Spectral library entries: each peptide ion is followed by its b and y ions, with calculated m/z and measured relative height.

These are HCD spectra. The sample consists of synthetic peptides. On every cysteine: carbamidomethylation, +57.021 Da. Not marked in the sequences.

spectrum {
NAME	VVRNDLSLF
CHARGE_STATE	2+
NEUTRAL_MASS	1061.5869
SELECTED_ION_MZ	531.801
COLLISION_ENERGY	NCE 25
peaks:
    166.086;69 = y(1)
    199.144;2 = b(2)
    279.170;33 = y(2)
    349.203;3 = b(6)++
    355.245;2 = b(3)
    366.202;3 = y(3)
    392.719;12 = b(7)++
    449.261;10 = b(8)++
    584.315;7 = b(5)
    697.399;29 = b(6)
    784.431;100 = b(7)
    864.457;7 = y(7)
    897.515;99 = b(8)
}

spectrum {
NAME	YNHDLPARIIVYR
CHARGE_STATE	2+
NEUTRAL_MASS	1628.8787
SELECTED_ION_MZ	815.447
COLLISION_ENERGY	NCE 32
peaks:
    175.119;25 = y(1)
    338.182;4 = y(2)
    415.172;8 = b(3)
    437.251;1 = y(3)
    494.309;6 = y(8)++
    530.199;22 = b(4)
    540.783;3 = b(9)++
    550.335;2 = y(4)
    550.851;100 = y(9)++
    597.325;5 = b(10)++
    608.364;9 = y(10)++
    643.283;13 = b(5)
    646.859;7 = b(11)++
    663.419;3 = y(5)
    676.893;8 = y(11)++
    728.391;3 = b(12)++
    733.915;5 = y(12)++
    967.474;1 = b(8)
    987.610;4 = y(8)
    1100.694;6 = y(9)
    1193.643;3 = b(10)
    1215.721;1 = y(10)
    1292.711;4 = b(11)
    1455.774;9 = b(12)
}

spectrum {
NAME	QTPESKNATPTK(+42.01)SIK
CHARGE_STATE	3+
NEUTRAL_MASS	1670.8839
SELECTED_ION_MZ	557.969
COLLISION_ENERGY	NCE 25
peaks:
    147.113;1 = y(1)
    230.114;16 = b(2)
    358.221;18 = y(6)++
    408.745;2 = y(7)++
    479.235;2 = b(9)++
    608.848;7 = y(11)++
    618.382;2 = y(5)
    673.370;2 = y(12)++
    715.435;55 = y(6)
    721.896;100 = y(13)++
    772.420;3 = y(14)++
    816.483;4 = y(7)
    887.520;2 = y(8)
    1001.563;2 = y(9)
}

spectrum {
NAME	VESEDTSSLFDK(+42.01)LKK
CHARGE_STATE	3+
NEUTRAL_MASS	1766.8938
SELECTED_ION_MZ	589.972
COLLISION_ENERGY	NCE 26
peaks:
    147.113;2 = y(1)
    229.118;18 = b(2)
    316.150;1 = b(3)
    554.324;2 = y(9)++
    558.397;2 = y(4)
    604.848;5 = y(10)++
    662.361;10 = y(11)++
    673.424;2 = y(5)
    726.883;6 = y(12)++
    770.399;100 = y(13)++
    820.493;6 = y(6)
    834.920;29 = y(14)++
    933.577;2 = y(7)
    1020.609;4 = y(8)
    1107.641;3 = y(9)
    1208.688;1 = y(10)
    1323.715;2 = y(11)
}

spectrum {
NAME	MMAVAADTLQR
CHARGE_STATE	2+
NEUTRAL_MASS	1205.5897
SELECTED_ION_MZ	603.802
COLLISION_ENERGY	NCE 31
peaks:
    175.119;9 = y(1)
    263.088;50 = b(2)
    303.178;3 = y(2)
    334.125;58 = b(3)
    416.262;2 = y(3)
    433.194;4 = b(4)
    517.309;27 = y(4)
    632.336;15 = y(5)
    703.373;38 = y(6)
    774.410;100 = y(7)
    873.479;41 = y(8)
    944.516;72 = y(9)
    1075.556;9 = y(10)
}

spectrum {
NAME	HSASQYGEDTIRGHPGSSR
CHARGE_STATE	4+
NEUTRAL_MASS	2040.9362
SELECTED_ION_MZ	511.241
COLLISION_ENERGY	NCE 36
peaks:
    136.073;91 = imm. Y
    175.119;12 = y(1)
    225.098;37 = b(2)
    233.117;1 = y(7)+++
    252.132;73 = y(5)++
    256.117;1 = b(5)++
    262.151;3 = y(2)
    296.135;11 = b(3)
    349.183;11 = y(3)
    356.528;2 = y(10)+++
    366.159;3 = b(7)++
    383.167;14 = b(4)
    394.871;2 = y(11)+++
    406.204;56 = y(4)
    427.223;4 = y(8)++
    456.892;3 = y(13)+++
    483.765;5 = y(9)++
    503.257;54 = y(5)
    511.226;49 = b(5)
    534.289;37 = y(10)++
    591.802;42 = y(11)++
    640.316;3 = y(6)
    656.324;28 = y(12)++
    673.310;1 = b(12)++
    674.289;4 = b(6)
    684.834;100 = y(13)++
    697.338;16 = y(7)
    701.821;3 = b(13)++
    731.311;5 = b(7)
    766.366;37 = y(14)++
    770.350;4 = b(14)++
    830.395;4 = y(15)++
    873.911;7 = y(16)++
    1402.635;1 = b(13)
}

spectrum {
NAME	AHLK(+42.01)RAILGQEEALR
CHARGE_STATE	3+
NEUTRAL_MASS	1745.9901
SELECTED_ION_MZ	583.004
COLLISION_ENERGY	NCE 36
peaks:
    175.119;13 = y(1)
    209.103;37 = b(2)
    288.203;2 = y(2)
    322.187;6 = b(3)
    324.701;9 = b(5)++
    359.240;8 = y(3)
    360.219;18 = b(6)++
    416.761;7 = b(7)++
    473.303;3 = b(8)++
    488.283;8 = y(4)
    565.843;1 = b(10)++
    617.325;10 = y(5)
    628.359;7 = y(11)++
    630.365;1 = b(11)++
    648.394;2 = b(5)
    694.886;2 = b(12)++
    713.412;27 = y(12)++
    719.431;3 = b(6)
    745.384;6 = y(6)
    769.954;100 = y(13)++
    802.405;31 = y(7)
    832.515;4 = b(7)
    838.484;4 = y(14)++
    915.489;17 = y(8)
    945.599;3 = b(8)
    1002.621;3 = b(9)
    1028.573;3 = y(9)
    1099.611;5 = y(10)
}